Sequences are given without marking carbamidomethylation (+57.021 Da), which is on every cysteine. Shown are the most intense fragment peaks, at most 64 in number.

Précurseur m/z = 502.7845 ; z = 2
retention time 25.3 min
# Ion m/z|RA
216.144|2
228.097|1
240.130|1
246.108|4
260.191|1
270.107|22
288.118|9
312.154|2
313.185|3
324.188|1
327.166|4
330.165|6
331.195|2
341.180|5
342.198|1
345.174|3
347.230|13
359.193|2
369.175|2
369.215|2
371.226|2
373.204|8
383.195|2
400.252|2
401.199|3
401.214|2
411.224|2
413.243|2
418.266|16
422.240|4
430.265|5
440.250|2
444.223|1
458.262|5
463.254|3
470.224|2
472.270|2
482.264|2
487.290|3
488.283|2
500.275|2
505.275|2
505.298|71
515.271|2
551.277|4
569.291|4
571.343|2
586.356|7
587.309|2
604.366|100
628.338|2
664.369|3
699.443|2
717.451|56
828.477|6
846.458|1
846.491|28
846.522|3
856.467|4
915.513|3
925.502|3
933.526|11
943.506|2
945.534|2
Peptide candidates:
- ASEIVSASIK [high]
Formula: C43H77N11O16
Calculated mass: 1003.5550 Da
Precursor mass error: -0.5 ppm
Share of listed intensity explained: 81%
Bonds covered: 7 of 9
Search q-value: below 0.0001
Source protein: PHB granule-associated protein, phasin2 (CCNA_02242, A0A0H3CBK2)
Position in protein: 114-123
Neutral mass: 1003.554 Da
Residues whose order the peaks leave open: S8-K10
Peak annotations: {"228.097": "int. SAS-H2O", "246.108": "int. SAS", "270.107": "b3-H2O", "288.118": "b3", "312.154": "int. SEI-H2O", "330.165": "int. SEI", "345.174": "int. VSAS", "347.230": "y3", "359.193": "int. SASI", "371.226": "int. IVSA", "383.195": "b4-H2O", "400.252": "y4-H2O", "401.199": "b4", "418.266": "y4", "458.262": "y9-H2O^2+", "482.264": "b5-H2O", "487.290": "y5-H2O", "500.275": "b5", "505.298": "y5", "569.291": "b6-H2O", "586.356": "y6-H2O", "587.309": "b6", "604.366": "y6", "699.443": "y7-H2O", "717.451": "y7", "828.477": "y8-H2O", "846.491": "y8", "915.513": "y9-H2O", "933.526": "y9"}

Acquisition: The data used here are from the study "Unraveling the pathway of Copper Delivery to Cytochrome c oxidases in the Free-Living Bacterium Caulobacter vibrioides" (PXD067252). The sample was taken from Caulobacter vibrioides NA1000. The sample: strain: NA1000; material: whole cells. The proteins underwent trypsin digestion. Acquisition instrument: timsTOF Pro.